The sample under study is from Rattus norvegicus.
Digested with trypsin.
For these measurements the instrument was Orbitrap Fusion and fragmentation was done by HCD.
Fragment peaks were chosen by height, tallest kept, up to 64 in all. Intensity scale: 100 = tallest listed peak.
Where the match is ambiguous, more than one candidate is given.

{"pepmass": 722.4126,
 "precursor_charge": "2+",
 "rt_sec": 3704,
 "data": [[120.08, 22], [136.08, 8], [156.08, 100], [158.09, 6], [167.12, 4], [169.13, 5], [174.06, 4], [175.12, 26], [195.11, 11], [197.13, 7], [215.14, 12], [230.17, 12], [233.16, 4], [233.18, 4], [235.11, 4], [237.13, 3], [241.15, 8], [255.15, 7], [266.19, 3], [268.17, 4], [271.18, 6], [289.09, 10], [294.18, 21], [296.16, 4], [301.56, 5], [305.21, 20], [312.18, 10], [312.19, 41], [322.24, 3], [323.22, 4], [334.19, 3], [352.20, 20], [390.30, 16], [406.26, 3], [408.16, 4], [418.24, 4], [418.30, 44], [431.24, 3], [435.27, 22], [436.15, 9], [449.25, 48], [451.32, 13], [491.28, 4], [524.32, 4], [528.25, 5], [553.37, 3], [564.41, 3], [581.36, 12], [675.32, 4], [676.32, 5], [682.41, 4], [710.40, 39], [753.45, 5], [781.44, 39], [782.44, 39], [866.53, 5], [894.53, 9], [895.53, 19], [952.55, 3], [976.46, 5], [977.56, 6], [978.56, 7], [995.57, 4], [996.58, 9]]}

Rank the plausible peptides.
1) (tmtpro)-LYEALTPPVH (99%)

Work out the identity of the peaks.
156.08	y1
449.25	y4
418.30	b1
312.19	internal LTP
782.44	b4 13C
781.44	b4
710.40	b3
294.18	internal PPV
305.21	intact tag
352.20	y3
390.30	a1
215.14	internal LT
581.36	b2
195.11	internal PP
894.53	b5
136.08	immonium Y
255.15	y2
978.56	b6-H2O 13C
197.13	internal PV
977.56	b6-H2O
753.45	a4
866.53	a5
169.13	internal PV-CO
995.57	b6
296.16	internal TPP
682.41	a3
167.12	internal PP-CO
237.13	y2-H2O
334.19	y3-H2O
553.37	a2
431.24	y4-H2O

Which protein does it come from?
Cleavage and polyadenylation specificity factor subunit 3 (Cpsf3, A6HAV9), residues 676 to 685.

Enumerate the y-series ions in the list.
y1, y2, y3 and y4.

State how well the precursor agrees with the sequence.
The calculated m/z equals 722.4120; accordingly, the error equals +0.9 ppm.